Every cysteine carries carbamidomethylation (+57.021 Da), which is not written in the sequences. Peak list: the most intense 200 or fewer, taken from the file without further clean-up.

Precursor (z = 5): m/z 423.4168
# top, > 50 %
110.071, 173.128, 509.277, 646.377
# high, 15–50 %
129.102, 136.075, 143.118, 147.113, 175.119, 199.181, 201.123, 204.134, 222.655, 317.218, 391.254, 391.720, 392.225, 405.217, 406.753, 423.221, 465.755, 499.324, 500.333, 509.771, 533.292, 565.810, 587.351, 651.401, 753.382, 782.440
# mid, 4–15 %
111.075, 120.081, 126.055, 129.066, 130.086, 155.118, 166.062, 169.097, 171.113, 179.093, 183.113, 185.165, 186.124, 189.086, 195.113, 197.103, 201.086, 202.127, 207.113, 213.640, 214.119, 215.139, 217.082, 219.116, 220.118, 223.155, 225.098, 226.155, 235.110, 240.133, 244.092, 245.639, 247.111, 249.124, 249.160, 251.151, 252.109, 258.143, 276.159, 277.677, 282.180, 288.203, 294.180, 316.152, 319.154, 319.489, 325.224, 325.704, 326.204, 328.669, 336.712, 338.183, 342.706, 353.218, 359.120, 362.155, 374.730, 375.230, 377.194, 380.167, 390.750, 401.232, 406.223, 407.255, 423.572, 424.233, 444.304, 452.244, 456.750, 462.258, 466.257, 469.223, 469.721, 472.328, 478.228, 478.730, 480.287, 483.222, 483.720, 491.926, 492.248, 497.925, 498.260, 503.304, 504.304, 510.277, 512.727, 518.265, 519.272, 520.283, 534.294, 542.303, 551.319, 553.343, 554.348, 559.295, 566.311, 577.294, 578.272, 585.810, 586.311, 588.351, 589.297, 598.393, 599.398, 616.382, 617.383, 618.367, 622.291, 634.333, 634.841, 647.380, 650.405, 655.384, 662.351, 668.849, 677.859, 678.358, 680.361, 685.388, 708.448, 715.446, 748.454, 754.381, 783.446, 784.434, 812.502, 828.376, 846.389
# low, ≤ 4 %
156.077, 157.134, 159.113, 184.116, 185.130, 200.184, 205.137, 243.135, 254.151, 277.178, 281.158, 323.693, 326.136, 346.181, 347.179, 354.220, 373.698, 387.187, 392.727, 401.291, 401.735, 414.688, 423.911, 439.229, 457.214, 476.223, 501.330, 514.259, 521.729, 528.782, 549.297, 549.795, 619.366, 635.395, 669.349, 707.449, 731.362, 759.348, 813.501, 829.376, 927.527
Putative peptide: HNQELHSHLSEEIDRLR [99%]
Modifications: none
Monoisotopic mass: 2112.0461 Da
Error: +0.7 ppm
Explained intensity: 20%
Backbone bonds with an ion: 12 of 16
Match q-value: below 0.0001
Protein's organism: Mus musculus
Order not fixed by the main ion series: H1-N2, E4-L5, L9-S10, I13-D14
Ions assigned: 175.119 (y(1)+), 288.203 (y(2)+), 444.304 (y(3)+), 222.655 (y(3)++), 336.712 (y(5)++), 401.232 (y(6)++), 465.755 (y(7)++), 565.810 (y(9)++), 634.333 (y(10)++), 677.859 (y(11)++), 452.244 (y(11)+++), 497.925 (y(12)+++), 252.109 (b(2)+), 380.167 (b(3)+), 622.291 (b(5)+), 759.348 (b(6)+), 846.389 (b(7)+), 542.303 (y(4)-NH3+), 655.384 (y(5)-NH3+), 784.434 (y(6)-NH3+), 456.750 (y(7)-H2O++), 668.849 (y(11)-H2O++), 362.155 (b(3)-H2O+), 828.376 (b(7)-H2O+), 414.688 (b(7)-H2O++), 483.222 (b(8)-H2O++), 731.362 (a(6)+), 338.183 (LHS internal), 514.259 (EIDR internal), 110.071 (imm(H)), 111.075 (imm(H) 13C), 223.155 (y(3)++ 13C), 401.735 (y(6)++ 13C), 466.257 (y(7)++ 13C), 483.720 (b(8)-H2O++ 13C), 498.260 (y(12)+++ 13C), 566.311 (y(9)++ 13C), 634.841 (y(10)++ 13C), 669.349 (y(11)-H2O++ 13C), 678.358 (y(11)++ 13C), 829.376 (b(7)-H2O+ 13C)
Apparently also in the isolation window: M(+15.99)KEIAEAYLGK (3+, m/z 423.56): 147.113 (y(1)+), 204.134 (y(2)+), 317.218 (y(3)+), 518.265 (b(4)+), 551.319 (y(5)+), 589.297 (b(5)+), 680.361 (y(6)+)

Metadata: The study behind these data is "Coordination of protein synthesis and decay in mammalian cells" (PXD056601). Sample source (organism): Mus musculus. Digest: trypsin. Instrument and fragmentation method: Orbitrap Exploris 480, HCD.